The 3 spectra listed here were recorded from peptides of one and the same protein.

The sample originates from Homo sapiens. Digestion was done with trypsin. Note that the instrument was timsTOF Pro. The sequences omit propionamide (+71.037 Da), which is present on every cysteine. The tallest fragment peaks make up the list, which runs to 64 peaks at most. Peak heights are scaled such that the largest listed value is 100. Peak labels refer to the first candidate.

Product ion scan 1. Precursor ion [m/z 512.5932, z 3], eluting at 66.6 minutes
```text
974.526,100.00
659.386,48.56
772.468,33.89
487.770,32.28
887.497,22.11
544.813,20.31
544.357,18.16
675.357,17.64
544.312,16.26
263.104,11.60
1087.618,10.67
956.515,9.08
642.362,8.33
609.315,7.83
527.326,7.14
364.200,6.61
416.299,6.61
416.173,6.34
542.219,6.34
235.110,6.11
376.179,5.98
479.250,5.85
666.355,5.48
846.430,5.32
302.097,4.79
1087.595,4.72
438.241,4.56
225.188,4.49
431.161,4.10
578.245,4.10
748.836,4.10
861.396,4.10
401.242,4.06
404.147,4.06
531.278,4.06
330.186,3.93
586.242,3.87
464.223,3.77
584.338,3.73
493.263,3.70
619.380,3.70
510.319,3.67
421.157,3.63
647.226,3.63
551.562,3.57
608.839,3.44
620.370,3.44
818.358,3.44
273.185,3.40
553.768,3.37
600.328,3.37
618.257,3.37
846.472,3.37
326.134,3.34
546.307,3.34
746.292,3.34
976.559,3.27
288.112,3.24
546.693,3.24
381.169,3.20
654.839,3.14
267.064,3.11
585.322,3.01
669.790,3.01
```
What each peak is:
416.299 y3
544.357 y4
659.386 y5
772.468 y6
887.497 y7
974.526 y8
487.770 y8^2+
1087.618 y9
544.312 y9^2+
675.357 y11^2+
302.097 b3
527.326 y4-NH3
642.362 y5-NH3
956.515 y8-H2O
479.250 y8-NH3^2+
608.839 y10-H2O^2+
666.355 y11-H2O^2+
431.161 b4-H2O
746.292 b7-H2O
235.110 DF-CO internal
263.104 DF internal
544.813 y9^2+ isotope
Ranking:
1. GEDFISDLDQLRK (99%)

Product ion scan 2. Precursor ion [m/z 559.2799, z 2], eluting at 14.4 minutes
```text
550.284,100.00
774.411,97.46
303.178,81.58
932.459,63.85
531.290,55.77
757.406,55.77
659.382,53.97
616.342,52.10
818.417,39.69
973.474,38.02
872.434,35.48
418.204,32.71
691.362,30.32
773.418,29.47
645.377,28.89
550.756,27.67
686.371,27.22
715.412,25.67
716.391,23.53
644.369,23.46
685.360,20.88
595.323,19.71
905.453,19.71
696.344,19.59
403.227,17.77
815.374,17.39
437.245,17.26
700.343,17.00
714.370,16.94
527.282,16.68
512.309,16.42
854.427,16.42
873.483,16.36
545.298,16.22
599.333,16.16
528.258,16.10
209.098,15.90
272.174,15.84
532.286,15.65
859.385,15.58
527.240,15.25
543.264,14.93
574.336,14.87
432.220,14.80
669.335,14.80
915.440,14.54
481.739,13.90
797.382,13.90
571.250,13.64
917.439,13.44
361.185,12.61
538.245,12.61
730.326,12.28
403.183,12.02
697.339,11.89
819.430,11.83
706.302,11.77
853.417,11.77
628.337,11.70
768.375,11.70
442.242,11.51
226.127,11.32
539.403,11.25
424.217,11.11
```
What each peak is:
303.178 y2
418.204 y3
531.290 y4
659.382 y5
774.411 y6
873.483 y7
437.245 y7^2+
700.343 b6
815.374 b7
797.382 b7-H2O
550.756 p-NH3^2+
Ranking:
1. EDVDKLDQR (99%)

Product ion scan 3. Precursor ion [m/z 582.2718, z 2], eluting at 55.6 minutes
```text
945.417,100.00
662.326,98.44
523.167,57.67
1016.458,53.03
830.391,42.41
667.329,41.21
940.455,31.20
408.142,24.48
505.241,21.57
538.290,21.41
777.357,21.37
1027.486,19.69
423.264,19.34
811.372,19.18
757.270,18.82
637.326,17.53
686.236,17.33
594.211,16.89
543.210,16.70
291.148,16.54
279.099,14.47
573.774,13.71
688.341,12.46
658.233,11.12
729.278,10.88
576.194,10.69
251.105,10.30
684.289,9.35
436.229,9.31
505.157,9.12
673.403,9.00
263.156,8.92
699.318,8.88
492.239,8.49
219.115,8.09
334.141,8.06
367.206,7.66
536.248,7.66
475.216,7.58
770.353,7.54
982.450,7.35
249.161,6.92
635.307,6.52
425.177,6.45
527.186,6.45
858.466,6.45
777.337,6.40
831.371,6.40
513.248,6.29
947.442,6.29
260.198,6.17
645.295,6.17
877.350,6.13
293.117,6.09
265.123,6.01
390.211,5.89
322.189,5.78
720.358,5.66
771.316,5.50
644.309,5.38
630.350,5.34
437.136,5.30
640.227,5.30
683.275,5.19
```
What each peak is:
260.198 y2
423.264 y3
538.290 y4
667.329 y5
830.391 y6
945.417 y7
1016.458 y8
219.115 b2
334.141 b3
408.142 DYE internal
523.167 DYED internal
Ranking:
1. FADYEDYIK (99%)

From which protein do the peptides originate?
Glycogen phosphorylase, muscle form (PYGM, P11217).

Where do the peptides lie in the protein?
GEDFISDLDQLRK (509-521), EDVDKLDQR (717-725), FADYEDYIK (775-783).

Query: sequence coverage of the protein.
4% (31 of 842 residues).